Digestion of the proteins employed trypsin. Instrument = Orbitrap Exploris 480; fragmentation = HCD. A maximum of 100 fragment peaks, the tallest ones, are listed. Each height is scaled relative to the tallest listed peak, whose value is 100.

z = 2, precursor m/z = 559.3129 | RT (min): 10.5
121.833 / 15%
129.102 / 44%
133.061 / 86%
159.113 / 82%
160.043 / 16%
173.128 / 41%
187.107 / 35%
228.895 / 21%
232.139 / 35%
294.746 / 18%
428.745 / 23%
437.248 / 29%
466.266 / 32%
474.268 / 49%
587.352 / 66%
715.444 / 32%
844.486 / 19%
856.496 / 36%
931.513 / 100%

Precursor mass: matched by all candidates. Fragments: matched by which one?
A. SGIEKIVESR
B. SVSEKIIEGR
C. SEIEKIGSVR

Choice B, SVSEKIIEGR. Count of matched b and y ions: 1 for A, 8 for B and 0 for C.

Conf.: almost certain, 99%
Fragment annotation: y(2) +GR = 232.139 | y(4) +IE = 474.268 | y(5) +I = 587.352 | y(6) +K = 715.444 | y(7) +E = 844.486 | y(8) +S = 931.513 | y(8)^2 = 466.266 | b(2) +SV = 187.107 | a(2) = 159.113